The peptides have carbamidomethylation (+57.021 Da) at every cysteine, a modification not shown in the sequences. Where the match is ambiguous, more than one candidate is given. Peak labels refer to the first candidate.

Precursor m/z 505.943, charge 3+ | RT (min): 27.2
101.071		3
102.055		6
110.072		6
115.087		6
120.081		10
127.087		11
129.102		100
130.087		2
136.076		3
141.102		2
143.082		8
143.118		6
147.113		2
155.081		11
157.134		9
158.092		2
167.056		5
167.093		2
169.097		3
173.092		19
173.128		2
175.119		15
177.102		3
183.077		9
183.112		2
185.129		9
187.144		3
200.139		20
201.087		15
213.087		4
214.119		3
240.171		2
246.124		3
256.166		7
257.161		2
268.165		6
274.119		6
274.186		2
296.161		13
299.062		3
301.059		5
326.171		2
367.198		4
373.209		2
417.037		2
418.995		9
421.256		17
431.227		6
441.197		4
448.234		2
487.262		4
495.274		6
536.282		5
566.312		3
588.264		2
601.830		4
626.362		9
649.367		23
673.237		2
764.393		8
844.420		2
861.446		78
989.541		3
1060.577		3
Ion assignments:
y1: 175.119
y2: 274.186
y3: 421.256
y4: 536.282
y5: 649.367
y6: 764.393
y7: 861.446
y7^2: 431.227
y8: 989.541
y8^2: 495.274
y9: 1060.577
y10^2: 566.312
y11^2: 601.830
b2: 201.087
y1-NH3: 158.092
y2-NH3: 257.161
y7-NH3: 844.420
b2-H2O: 183.077
b3-H2O: 296.161
b4-H2O: 367.198
a1: 102.055
a2: 173.092
internal AA-CO: 115.087
internal AA: 143.082
internal AL-CO: 157.134
internal AL: 185.129
internal AK: 200.139
internal PD: 213.087
internal AAA: 214.119
internal ALA: 256.166
internal PDL: 326.171
internal PDLD: 441.197
internal PDLDF: 588.264
imm. F: 120.081
Hits:
#1 EALAAAKPDLDFVR, 99%
Modified residues: none
Chemical formula: C68H110N18O21
Intensity explained: 60%
Protein match: mannose-1-phosphate guanylyltransferase (cpsB, A0A177ND79)
Observed mass: 1514.807 Da

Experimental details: Sample from Methylomonas sp. Enzyme used for proteolysis: trypsin. Tandem mass spectra were obtained on Q Exactive Plus by means of HCD fragmentation.